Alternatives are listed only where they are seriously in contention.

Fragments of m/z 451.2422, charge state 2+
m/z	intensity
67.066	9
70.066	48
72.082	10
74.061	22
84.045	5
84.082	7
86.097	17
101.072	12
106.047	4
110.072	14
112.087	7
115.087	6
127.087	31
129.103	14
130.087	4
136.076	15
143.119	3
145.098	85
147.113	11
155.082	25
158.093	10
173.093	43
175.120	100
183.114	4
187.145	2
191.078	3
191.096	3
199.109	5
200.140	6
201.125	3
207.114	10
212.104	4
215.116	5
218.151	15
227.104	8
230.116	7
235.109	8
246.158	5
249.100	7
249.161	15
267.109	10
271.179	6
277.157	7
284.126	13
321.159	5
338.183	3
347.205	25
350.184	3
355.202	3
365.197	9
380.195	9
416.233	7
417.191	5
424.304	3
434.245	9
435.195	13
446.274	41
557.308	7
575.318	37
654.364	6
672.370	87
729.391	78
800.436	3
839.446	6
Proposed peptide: TAGPEVTAR
Estimated probability: 99%
Precursor mass error: +3.7 ppm
Order taken from the database: none
Explained peaks: 70.066 -> immonium P | 72.082 -> immonium V | 74.061 -> a1 | 84.045 -> immonium E-18 | 112.087 -> immonium R-17 | 145.098 -> a2 | 155.082 -> b2-18 | 158.093 -> y1-17 | 173.093 -> b2 | 175.120 -> y1 | 183.114 -> internal VT-18 | 199.109 -> internal PE-28 | 201.125 -> internal VT | 212.104 -> b3-18 | 227.104 -> internal PE | 230.116 -> b3 | 246.158 -> y2 | 284.126 -> internal GPE | 347.205 -> y3 | 365.197 -> y7(2+) | 446.274 -> y4 | 557.308 -> y5-18 | 575.318 -> y5 | 654.364 -> y6-18 | 672.370 -> y6 | 729.391 -> y7 | 800.436 -> y8

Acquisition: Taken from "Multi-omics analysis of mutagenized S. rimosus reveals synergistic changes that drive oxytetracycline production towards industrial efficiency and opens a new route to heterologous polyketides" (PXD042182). organism=Streptomyces rimosus subsp. rimosus. Recorded for this sample: material: cells. Digest: trypsin. Acquisition instrument: Q Exactive HF. Fragments with a clear isotope pattern were recalculated as singly charged ions.